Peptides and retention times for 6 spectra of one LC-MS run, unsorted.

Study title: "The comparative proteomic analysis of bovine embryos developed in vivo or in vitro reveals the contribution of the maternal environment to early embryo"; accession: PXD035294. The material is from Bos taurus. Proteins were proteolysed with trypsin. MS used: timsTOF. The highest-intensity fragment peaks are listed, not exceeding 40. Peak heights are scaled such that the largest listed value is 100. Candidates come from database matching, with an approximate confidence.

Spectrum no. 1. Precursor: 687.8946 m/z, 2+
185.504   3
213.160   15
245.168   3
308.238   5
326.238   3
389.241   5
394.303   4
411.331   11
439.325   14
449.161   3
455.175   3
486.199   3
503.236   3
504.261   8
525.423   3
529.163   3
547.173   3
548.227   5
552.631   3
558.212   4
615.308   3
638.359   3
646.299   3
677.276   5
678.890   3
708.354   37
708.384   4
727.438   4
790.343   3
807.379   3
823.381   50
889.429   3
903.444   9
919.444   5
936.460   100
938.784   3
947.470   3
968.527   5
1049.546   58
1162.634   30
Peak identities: 389.241: y3+, 504.261: y4+, 708.354: y6+, 823.381: y7+, 936.460: y8+, 1049.546: y9+, 1162.634: y10+, 638.359: y11++, 213.160: b2+, 326.238: b3+, 439.325: b4+, 919.444: y8-NH3+, 308.238: b3-H2O+, 968.527: b9-H2O+, 411.331: a4+, 678.890: precursor-H2O++, 449.161: int GFDE
Possible peptides:
* VLLILDGFDELK (99%)
RT: 90.5 min

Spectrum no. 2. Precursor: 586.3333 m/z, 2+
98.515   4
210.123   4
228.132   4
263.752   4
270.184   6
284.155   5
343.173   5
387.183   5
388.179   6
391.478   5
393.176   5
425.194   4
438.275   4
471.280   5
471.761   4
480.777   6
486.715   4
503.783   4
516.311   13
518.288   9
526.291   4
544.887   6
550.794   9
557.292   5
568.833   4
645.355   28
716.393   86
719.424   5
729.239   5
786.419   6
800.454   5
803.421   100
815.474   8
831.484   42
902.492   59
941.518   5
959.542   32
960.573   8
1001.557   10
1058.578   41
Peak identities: 516.311: y4+, 645.355: y5+, 716.393: y6+, 803.421: y7+, 902.492: y8+, 1001.557: y9+, 1058.578: y10+, 270.184: b3+, 438.275: b5-H2O+, 387.183: int VSAE
Possible peptides:
* IGVVSAEELVR (99%)
RT: 55.6 min

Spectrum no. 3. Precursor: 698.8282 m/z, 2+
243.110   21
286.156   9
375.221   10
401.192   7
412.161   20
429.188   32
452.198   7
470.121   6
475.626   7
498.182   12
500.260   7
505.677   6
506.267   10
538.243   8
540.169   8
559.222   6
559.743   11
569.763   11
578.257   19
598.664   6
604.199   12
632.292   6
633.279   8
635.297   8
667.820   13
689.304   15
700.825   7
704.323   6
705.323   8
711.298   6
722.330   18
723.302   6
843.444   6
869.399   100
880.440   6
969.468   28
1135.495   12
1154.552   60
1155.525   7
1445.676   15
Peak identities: 375.221: y3+, 506.267: y4+, 635.297: y5+, 722.330: y6+, 869.399: y7+, 1154.552: y9+, 243.110: b2+, 429.188: b3+, 704.323: y6-H2O+, 705.323: y6-NH3+, 412.161: b3-NH3+, 401.192: a3+, 286.156: int WV
Possible peptides:
* NQWVFSEMDLK (99%)
RT: 72.5 min

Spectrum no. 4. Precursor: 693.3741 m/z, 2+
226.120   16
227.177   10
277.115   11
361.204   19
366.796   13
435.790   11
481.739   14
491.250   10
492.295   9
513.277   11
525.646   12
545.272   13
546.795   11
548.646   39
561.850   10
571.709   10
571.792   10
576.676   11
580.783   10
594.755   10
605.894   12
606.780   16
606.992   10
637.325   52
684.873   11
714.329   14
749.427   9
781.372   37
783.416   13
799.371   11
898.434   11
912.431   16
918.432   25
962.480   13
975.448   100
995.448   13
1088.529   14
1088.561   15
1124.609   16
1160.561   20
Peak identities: 361.204: y3+, 637.325: y5+, 781.372: y7+, 918.432: y8+, 975.448: y9+, 1088.529: y10+, 227.177: b2+, 749.427: b8+, 513.277: b10++, 1124.609: b11+, 684.873: precursor-NH3++
Possible peptides:
* IIALGHSGFEVDK (99%)
RT: 46.5 min

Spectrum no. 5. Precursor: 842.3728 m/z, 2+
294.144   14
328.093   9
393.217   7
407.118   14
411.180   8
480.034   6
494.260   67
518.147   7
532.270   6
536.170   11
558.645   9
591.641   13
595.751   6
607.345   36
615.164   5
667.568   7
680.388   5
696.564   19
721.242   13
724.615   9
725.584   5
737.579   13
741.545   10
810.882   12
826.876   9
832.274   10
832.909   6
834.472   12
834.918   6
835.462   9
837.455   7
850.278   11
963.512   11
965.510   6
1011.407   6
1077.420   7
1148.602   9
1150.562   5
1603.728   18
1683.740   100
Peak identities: 294.144: y2+, 393.217: y3+, 494.260: y4+, 607.345: y5+, 834.472: y7+, 963.512: y8+, 1148.602: y10+, 407.118: b4+, 536.170: b5+, 721.242: b7+, 850.278: b8+, 1077.420: b10+, 518.147: b5-H2O+, 832.274: b8-H2O+, 1683.740: precursor+
Possible peptides:
* SGDM[+15.9949]ENAENILTVM[+15.9949]K (99%)
RT: 42.9 min

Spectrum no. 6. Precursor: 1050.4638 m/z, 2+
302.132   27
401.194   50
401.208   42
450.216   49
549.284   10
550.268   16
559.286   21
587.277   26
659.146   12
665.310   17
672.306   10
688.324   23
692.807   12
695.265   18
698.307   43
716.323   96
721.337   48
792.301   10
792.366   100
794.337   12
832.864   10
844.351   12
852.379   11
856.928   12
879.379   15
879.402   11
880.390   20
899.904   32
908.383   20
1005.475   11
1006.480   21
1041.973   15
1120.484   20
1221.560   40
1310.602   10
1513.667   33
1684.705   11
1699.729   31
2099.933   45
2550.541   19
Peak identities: 450.216: y4+, 549.284: y5+, 721.337: y7+, 792.366: y8+, 1005.475: y10+, 1221.560: y12+, 692.807: y13++, 1513.667: y14+, 1699.729: y15+, 899.904: y16++, 302.132: b3+, 401.194: b4+, 587.277: b5+, 716.323: b6+, 879.379: b7+, 698.307: b6-H2O+, 559.286: a5+, 688.324: a6+, 2099.933: precursor+
Possible peptides:
* DSVVWEYTDNVAGDVDSTK (99%)
RT: 71.5 min